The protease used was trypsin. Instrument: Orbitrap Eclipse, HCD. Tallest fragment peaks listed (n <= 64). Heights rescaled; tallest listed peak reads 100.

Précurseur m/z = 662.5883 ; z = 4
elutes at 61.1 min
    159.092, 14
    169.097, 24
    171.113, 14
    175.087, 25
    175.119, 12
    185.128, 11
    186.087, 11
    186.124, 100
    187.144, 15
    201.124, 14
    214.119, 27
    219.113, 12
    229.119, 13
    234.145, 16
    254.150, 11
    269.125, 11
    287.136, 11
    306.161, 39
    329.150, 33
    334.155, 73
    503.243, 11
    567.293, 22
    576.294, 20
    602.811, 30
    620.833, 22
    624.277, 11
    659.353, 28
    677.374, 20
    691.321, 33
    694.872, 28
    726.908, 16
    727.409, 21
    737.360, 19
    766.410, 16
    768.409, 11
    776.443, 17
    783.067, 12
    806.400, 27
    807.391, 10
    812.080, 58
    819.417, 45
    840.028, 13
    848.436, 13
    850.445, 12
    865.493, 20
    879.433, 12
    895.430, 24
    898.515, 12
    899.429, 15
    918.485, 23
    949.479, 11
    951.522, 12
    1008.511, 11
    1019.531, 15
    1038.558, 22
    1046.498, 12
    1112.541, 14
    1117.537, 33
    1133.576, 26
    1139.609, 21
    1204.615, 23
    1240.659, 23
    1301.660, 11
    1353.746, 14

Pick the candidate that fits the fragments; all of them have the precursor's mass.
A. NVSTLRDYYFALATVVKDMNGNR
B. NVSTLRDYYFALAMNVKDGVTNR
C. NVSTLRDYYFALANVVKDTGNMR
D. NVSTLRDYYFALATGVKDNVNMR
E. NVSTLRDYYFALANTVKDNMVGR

E, that is, NVSTLRDYYFALANTVKDNMVGR. The b and y ions that match come to 13 for A, 13 for B, 15 for C, 14 for D and 18 for E.

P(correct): 99%
Annotated peaks:
175.119,y1
185.128,AL internal
186.087,AN internal
186.124,a2
201.124,TV internal
214.119,b2
219.113,FA internal
269.125,ANT-18 internal
287.136,ANT internal
567.293,y10^2
576.294,y5
602.811,y11^2
659.353,y12^2
691.321,y6
694.872,y13^2
768.409,y14^2
783.067,y20^3
806.400,b14-17^2
812.080,y21^3
819.417,y7
918.485,y8
949.479,b8
1019.531,y9
1112.541,b9
1133.576,y10
1204.615,y11